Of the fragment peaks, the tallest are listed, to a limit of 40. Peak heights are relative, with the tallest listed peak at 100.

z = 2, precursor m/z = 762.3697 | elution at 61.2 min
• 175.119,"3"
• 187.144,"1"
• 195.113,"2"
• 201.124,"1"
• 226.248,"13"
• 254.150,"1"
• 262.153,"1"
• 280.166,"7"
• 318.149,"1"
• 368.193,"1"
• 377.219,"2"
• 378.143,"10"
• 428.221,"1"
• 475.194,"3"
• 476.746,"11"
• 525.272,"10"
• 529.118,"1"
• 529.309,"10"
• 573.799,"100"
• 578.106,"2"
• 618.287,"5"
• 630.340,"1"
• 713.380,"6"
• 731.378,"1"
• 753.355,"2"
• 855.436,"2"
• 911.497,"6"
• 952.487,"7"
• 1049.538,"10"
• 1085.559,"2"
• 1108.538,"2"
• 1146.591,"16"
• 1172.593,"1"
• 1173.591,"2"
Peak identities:
175.119 → y1
195.113 → PP internal
262.153 → y2
280.166 → b3-H3PO4
377.219 → b4-H3PO4
378.143 → b3
428.221 → y8 2+
475.194 → b4
476.746 → y9 2+
525.272 → y10 2+
529.309 → y5
573.799 → y11 2+
618.287 → PPPPND internal
630.340 → y12 2+
713.380 → precursor-H3PO4 2+
753.355 → precursor-H2O 2+
855.436 → y8
952.487 → y9
1049.538 → y10
1146.591 → y11
Likeliest peptide: S(+79.97)PLPPPPNDPVASR
Probability correct: 0.99
Close rivals: none
Mods: phosphorylation on S1 | Formula: C64H103N18O23P | Precursor mass error: +4.4 ppm | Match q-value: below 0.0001 | Source protein: Uncharacterized protein At1g03900 (At1g03900, Q681Q7) | Organism: Arabidopsis thaliana | Measured neutral mass: 1522.725 Da | Order not shown by the fragments: S1-P2, P7-D9, P10-A12

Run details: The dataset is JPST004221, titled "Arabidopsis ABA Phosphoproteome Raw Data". The sample comes from Arabidopsis thaliana. Conditions of this sample: strain: Col-0; genotype: wild type; material: shoot; treatment: abscisic acid (ABA); dose: 50 µM; time: 90 min; extract: phosphopeptide enrichment (HAMMOC). The proteins had been digested by trypsin. Spectra were acquired by HCD fragmentation; the instrument was Q Exactive.